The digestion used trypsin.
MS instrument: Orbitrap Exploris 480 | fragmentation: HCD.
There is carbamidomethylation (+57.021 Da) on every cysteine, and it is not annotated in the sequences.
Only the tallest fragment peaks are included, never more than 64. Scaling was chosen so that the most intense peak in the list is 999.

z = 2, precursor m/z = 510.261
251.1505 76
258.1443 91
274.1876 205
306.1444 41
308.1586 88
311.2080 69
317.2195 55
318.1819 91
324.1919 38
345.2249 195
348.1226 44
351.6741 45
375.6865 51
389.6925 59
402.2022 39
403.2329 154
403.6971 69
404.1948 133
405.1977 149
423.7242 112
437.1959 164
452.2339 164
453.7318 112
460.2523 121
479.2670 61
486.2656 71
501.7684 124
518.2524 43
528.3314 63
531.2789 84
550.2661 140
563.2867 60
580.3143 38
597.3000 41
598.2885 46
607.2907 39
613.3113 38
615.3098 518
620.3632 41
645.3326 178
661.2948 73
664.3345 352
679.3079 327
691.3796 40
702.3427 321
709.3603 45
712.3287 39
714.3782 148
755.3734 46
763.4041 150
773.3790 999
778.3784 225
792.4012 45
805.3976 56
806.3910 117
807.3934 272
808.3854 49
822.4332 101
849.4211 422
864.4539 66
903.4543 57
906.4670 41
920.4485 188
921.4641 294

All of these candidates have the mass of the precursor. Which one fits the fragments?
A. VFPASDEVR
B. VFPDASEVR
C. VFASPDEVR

C
Matched fragment ions of the b and y series: 5 for A, 4 for B and 10 for C.

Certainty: 0.99
Ions assigned: 274.19: y2, 306.14: internal FAS, 308.16: y5++, 318.18: b3, 351.67: y6++, 403.23: y3, 518.25: y4, 597.30: y5-H2O, 598.29: y5-NH3, 615.31: y5, 702.34: y6, 755.37: y7-H2O, 773.38: y7, 920.45: y8